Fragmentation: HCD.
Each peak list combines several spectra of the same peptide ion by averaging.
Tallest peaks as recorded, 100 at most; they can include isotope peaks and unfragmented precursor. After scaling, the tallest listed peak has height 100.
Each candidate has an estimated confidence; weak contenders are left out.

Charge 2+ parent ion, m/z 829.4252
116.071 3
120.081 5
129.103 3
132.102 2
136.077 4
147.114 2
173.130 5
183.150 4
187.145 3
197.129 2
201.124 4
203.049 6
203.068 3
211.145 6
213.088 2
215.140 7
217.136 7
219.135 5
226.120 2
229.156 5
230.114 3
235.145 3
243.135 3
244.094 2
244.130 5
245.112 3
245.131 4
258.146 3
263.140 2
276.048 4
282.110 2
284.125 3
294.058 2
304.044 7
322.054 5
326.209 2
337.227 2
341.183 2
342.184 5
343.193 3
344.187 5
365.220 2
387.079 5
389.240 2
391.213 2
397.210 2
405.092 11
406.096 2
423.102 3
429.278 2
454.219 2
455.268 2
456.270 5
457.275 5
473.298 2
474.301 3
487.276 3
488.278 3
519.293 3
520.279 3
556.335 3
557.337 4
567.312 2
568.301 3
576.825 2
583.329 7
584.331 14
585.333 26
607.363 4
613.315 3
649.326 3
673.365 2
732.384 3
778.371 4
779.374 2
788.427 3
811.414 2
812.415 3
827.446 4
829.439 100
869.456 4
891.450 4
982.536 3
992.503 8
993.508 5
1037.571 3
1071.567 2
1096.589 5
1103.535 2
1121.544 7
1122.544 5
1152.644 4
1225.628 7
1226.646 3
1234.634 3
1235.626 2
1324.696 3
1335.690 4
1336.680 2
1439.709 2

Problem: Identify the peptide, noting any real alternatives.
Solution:
* SLGIHVFDLNEVDSL - almost certain

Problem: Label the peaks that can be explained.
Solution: 829.439 is precursor(2+), 1225.628 is b11, 120.081 is Imm-F, 219.135 is y2, 173.130 is a2, 1096.589 is b10, 869.456 is b8, 201.124 is b2, 607.363 is b6, 982.536 is b9, 613.315 is b11(2+), 1324.696 is b12, 1226.646 is b11+i, 258.146 is b3, 132.102 is y1, 1439.709 is b13

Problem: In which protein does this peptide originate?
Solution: Ribose-5-phosphate isomerase A (rpiA, P0A7Z0), residues 62 to 76.

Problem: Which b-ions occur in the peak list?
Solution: b2, b3, b6, b8, b9, b10, b11, b12 and b13.

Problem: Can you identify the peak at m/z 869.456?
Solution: Peak at m/z 869.456, assigned b8: the first 8 residues (SLGIHVFD), charge 1+.